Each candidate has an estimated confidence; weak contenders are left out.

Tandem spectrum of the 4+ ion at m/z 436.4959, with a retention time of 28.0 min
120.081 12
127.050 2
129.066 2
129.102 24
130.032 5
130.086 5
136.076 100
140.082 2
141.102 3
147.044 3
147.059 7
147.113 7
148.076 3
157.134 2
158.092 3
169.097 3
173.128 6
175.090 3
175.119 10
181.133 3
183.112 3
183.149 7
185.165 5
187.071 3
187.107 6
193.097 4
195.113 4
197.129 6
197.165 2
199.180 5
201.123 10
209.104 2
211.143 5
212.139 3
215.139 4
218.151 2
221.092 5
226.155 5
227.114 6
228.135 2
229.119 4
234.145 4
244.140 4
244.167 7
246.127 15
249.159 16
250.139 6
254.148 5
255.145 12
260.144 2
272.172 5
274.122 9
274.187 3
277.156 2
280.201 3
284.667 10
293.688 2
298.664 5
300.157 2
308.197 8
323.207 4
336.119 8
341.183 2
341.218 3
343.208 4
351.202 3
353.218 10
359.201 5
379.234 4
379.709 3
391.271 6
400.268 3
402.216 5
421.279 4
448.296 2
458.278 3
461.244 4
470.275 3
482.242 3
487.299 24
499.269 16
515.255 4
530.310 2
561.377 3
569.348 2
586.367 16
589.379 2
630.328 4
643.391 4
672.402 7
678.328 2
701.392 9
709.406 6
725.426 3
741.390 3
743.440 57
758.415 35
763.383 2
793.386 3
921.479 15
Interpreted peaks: 147.113 is y1 +K; 244.167 is y2 +P; 400.268 is y3 +R; 487.299 is y4 +S; 586.367 is y5 +V; 293.688 is y5^2+; 701.392 is y6 +D; 351.202 is y6^2+; 758.415 is y7 +G; 379.709 is y7^2+; 921.479 is y8 +Y; 461.244 is y8^2+; 274.122 is b2 +C[Propionamide]V; 402.216 is b3 +K; 499.269 is b4 +P; 250.139 is b4^2+; 298.664 is b5^2+ +P; 709.406 is b6 +I; 129.102 is y1-H2O; 130.086 is y1-NH3; 226.155 is y2-H2O; 470.275 is y4-NH3; 569.348 is y5-NH3; 741.390 is y7-NH3; 193.097 is b3-NH3^2+; 482.242 is b4-NH3; 147.059 is a1; 246.127 is a2; 169.097 is int(VS-H2O); 183.149 is int(PI-CO); 187.107 is int(VS); 195.113 is int(PP); 211.143 is int(PI); 221.092 is int(YG); 244.140 is int(SR); 249.159 is int(IY-CO); 277.156 is int(IY); 308.197 is int(PPI); 323.207 is int(KPP); 336.119 is int(YGD); 343.208 is int(VSR); 421.279 is int(PPII); 136.076 is imm Y
Proposed peptides:
1. C[Propionamide]VKPPIIYGDVSRPK 75%

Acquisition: Cleaved with trypsin. Which fragmentation method? HCD.